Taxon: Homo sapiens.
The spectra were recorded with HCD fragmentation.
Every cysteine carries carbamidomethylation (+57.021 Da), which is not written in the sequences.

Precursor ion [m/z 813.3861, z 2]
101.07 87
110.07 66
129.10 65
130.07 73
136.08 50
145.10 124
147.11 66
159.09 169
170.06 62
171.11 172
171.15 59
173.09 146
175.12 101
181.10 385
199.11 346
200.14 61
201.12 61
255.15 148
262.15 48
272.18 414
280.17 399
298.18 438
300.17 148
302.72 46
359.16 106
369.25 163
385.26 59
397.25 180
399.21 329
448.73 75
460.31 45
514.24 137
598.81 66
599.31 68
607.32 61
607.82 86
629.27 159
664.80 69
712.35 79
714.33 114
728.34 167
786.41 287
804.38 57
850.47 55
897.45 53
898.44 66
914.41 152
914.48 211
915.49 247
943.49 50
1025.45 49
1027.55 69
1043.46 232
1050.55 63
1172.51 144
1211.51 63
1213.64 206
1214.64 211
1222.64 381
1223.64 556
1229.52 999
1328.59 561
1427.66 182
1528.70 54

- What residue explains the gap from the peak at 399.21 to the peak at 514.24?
  Observed 115.03, residue mass 115.03, matched to aspartate (D).

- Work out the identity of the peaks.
  y1	175.12
y2	262.15
y3	399.21
y4	514.24
y5	629.27
y6	728.34
y8	1043.46
y9	1172.51
y10	1229.52
y11	1328.59
y11++	664.80
y12	1427.66
y12++	714.33
y13	1528.70
b2	199.11
b3	298.18
b4	397.25
b7	712.35
b8	898.44
y8-H2O	1025.45
y10-H2O	1211.51
b2-H2O	181.10
b3-H2O	280.17
a2	171.11
a4	369.25
prec-H2O++	804.38
internal TV	201.12
imm. H	110.07
imm. W	159.09

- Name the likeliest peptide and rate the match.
  PTVVGEEWVDDHSR - confident, 99%

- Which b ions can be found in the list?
  b2, b3, b4, b7 and b8.

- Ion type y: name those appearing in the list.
  y1, y2, y3, y4, y5, y6, y8, y9, y10, y11, y12 and y13.